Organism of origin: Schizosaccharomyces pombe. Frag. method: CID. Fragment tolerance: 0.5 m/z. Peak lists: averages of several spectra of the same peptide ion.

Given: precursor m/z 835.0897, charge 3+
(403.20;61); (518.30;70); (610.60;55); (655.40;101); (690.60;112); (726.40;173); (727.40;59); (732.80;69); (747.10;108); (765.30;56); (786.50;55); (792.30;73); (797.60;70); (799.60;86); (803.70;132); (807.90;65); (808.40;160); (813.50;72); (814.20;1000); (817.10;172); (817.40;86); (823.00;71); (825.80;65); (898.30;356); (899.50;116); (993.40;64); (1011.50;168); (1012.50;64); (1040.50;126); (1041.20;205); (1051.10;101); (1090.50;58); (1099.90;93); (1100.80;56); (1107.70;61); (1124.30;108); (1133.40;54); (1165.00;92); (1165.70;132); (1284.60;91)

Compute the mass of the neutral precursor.
A neutral mass of 2502.247 Da follows from (m/z − 1.00728) × 3.

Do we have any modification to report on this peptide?
Yes: oxidation on M9 and carbamidomethylation on C12.

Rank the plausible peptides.
LPNVPRPNM[+15.9949]AIC[+57.0215]ILGDAHDLDR
Estimated probability: 99%
Competing matches: none close

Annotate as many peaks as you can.
  403.20 y3
  518.30 y4
  610.60 b11++
  655.40 y5
  690.60 b12++ or y12-H2O++
  726.40 y6
  727.40 y6 M+1
  747.10 b13++
  765.30 y20+++
  797.60 y21+++
  799.60 y14-H2O++
  803.70 b14++
  808.40 y14++
  823.00 b15-H2O++
  898.30 y8
  1011.50 y9
  1012.50 y9 M+1
  1040.50 y18++
  1051.10 b19++
  1165.00 b21++
  1284.60 y11